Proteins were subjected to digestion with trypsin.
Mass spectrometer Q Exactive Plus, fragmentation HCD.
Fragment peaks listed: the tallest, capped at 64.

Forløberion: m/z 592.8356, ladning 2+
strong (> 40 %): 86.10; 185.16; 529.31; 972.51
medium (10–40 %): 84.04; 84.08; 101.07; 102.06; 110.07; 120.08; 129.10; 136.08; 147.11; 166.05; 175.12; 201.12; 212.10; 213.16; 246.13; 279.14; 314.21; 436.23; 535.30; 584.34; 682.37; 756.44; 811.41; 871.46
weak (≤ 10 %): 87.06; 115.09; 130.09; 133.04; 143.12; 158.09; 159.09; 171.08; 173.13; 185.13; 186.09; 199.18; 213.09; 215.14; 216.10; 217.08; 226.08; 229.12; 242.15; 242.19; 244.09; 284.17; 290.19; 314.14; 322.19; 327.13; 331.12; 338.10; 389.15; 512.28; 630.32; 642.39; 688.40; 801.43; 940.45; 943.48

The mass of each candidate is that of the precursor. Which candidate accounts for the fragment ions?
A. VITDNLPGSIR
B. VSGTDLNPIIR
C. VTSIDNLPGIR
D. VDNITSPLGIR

Best fit: A
Compare the matched b and y ions: 9 for A, 1 for B, 2 for C and 2 for D.

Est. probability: 0.99
Fragment assignments: immonium L/I 86.10 | immonium N 87.06 | y1-NH3 158.09 | int. SI-CO 173.13 | y1 175.12 | a2 185.16 | int. SI 201.12 | b2 213.16 | int. IT 215.14 | int. TD 217.08 | b3 314.21 | int. TDN 331.12 | y8++ 436.23 | y5-NH3 512.28 | y5 529.31 | y6 642.39 | y7 756.44 | y8 871.46 | y9 972.51